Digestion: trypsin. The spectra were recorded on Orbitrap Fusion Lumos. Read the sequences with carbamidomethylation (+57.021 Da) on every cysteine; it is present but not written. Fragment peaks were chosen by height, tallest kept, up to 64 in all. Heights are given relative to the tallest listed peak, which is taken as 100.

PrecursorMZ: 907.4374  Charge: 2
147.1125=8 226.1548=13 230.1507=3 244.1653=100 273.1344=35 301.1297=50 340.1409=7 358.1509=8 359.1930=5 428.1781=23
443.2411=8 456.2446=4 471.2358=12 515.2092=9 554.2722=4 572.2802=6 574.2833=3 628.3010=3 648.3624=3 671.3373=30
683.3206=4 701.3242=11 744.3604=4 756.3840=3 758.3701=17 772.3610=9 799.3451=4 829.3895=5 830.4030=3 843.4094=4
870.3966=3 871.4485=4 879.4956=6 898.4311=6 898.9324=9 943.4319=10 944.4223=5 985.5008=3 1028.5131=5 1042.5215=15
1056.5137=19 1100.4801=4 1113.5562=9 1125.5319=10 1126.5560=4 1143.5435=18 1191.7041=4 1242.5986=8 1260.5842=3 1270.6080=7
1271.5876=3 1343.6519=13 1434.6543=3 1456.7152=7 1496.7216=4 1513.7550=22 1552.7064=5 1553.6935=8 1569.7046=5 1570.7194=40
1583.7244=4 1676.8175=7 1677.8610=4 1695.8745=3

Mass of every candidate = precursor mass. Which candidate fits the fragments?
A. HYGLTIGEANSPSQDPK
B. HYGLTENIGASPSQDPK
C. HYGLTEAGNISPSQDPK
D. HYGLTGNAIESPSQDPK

Answer: C (HYGLTEAGNISPSQDPK). Tally of matched b and y ions: 19 for A, 21 for B, 26 for C and 18 for D.

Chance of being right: 0.99
Interpreted peaks: y1 147.11, y2-H2O 226.15, y2 244.17, a2 273.13, b2 301.13, b3-H2O 340.14, b3 358.15, y3 359.19, PSQD internal 428.18, a4 443.24, b4 471.24, b5-H2O 554.27, b5 572.28, y5 574.28, y6 671.34, b6-H2O 683.32, b6 701.32, y7 758.37, b7 772.36, b8 829.39, y16-NH3 2+ 830.40, y8 871.45, precursor-H2O 2+ 898.43, precursor-NH3 2+ 898.93, b9 943.43, y9 985.50, a10 1028.51, y10 1042.52, b10 1056.51, y11 1113.56, b11-H2O 1125.53, b11 1143.54, y12 1242.60, y13 1343.65, y14 1456.72, y15-NH3 1496.72, y15 1513.76, b15-H2O 1552.71, b15-NH3 1553.69, b15 1570.72, y16 1676.82